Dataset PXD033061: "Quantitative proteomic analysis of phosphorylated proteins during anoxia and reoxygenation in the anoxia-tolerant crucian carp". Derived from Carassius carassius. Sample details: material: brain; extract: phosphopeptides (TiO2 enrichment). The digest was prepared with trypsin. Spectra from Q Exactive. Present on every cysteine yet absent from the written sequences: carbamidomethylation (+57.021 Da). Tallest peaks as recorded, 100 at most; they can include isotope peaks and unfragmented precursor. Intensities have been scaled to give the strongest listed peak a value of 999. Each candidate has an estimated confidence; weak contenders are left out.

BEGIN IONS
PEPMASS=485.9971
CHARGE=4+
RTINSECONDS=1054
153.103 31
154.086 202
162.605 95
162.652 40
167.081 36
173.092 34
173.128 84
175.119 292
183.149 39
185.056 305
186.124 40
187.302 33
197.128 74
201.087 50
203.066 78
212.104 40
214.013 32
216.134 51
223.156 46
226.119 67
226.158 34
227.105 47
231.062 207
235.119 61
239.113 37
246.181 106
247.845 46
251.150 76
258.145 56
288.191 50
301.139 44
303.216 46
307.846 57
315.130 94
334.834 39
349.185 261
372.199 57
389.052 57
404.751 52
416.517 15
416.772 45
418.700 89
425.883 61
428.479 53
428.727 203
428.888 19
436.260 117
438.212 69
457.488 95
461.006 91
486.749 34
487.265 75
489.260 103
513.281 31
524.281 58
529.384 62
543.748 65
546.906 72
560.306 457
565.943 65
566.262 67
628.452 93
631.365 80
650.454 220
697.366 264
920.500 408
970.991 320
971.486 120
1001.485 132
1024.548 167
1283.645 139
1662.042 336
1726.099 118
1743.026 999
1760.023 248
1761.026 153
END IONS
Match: DDSKKTQNDVLHAENVK - good, 90%
Modifications: none
Calculated mass: 1939.9599 Da
Mass error: -0.3 ppm
Cleavages seen: 7 of 16
Source protein: Radixin-like (LOC113044423, A0A6P6JKP7)
Residues: 67-83
Measured neutral mass: 1939.959 Da
Order not shown by the fragments: S3-N8, D9-V10, E14-N15, V16-K17
Fragment matches: 246.181 y2; 489.260 y4; 560.306 y5; 697.366 y6; 349.185 y6(2+); 1024.548 y9; 231.062 b2; 566.262 b10(2+); 565.943 b15(3+); 203.066 a2; 970.991 p(2+); 315.130 internal AEN; 971.486 p(2+) isotope